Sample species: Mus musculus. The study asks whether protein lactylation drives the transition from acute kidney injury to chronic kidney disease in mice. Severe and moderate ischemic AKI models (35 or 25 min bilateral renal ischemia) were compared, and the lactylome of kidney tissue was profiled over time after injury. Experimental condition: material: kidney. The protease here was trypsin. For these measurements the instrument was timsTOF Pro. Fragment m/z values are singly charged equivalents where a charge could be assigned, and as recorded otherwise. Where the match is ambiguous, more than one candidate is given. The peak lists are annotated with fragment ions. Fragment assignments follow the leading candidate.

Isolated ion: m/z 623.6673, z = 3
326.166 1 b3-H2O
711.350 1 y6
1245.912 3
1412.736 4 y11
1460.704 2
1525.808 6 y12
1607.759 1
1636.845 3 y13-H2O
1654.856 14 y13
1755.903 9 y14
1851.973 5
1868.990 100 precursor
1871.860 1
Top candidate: ITELM[+15.9949]QVLK[+86.0368]DLNHGR (35%)